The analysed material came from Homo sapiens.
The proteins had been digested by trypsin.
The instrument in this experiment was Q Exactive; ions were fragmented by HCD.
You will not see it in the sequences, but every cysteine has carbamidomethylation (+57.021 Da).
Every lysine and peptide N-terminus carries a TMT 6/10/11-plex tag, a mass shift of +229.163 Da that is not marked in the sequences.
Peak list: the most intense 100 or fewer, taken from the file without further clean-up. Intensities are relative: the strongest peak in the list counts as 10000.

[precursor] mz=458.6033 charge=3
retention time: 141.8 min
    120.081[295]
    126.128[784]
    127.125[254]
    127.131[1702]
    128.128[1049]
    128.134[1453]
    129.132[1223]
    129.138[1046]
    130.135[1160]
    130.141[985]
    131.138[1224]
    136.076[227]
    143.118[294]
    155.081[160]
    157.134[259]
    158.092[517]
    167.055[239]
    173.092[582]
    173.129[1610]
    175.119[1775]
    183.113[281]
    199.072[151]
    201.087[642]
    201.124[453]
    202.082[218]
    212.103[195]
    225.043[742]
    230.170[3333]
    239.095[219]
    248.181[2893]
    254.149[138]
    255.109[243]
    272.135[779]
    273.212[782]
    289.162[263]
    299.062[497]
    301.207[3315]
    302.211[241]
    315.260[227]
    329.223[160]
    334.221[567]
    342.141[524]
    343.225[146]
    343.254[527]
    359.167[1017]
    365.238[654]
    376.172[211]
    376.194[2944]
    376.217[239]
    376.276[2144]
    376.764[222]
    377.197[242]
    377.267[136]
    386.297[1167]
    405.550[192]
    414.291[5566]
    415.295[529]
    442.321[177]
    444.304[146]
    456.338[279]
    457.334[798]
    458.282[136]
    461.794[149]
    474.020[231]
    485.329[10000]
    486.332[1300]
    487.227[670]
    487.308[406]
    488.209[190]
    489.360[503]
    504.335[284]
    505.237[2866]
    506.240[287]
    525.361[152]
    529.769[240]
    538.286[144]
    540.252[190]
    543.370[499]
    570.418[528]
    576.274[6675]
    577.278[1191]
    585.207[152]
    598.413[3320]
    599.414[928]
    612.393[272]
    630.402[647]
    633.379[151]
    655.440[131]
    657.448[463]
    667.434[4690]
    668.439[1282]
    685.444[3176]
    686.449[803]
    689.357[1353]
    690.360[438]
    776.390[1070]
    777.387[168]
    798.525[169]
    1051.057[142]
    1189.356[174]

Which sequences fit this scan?
AIALSLAESNR
Confidence: 0.99
Other candidates: n/a

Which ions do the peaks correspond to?
126.13 reporter, 127.13 reporter, 127.13 reporter, 128.13 reporter, 128.13 reporter, 129.13 reporter, 129.14 reporter, 130.14 reporter, 130.14 reporter, 131.14 reporter, 158.09 y1-NH3, 173.09 internal AE-CO, 173.13 internal LS-CO, 175.12 y1, 183.11 internal LS-H2O, 201.09 internal AE, 201.12 internal LS, 202.08 internal SN, 230.17 cleaved tag, 272.14 y2-NH3, 273.21 a1, 289.16 y2, 301.21 b1, 302.21 b1 iso1, 359.17 y3-NH3, 376.19 y3, 386.30 a2, 414.29 b2, 415.30 b2 iso1, 485.33 b3, 486.33 b3 iso1, 487.23 y4-H2O, 488.21 y4-NH3, 505.24 y4, 506.24 y4 iso1, 570.42 a4, 576.27 y5, 577.28 y5 iso1, 598.41 b4, 599.41 b4 iso1, 657.45 a5, 667.43 b5-H2O, 668.44 b5-H2O iso1, 685.44 b5, 686.45 b5 iso1, 689.36 y6, 690.36 y6 iso1, 776.39 y7, 777.39 y7 iso1, 798.53 b6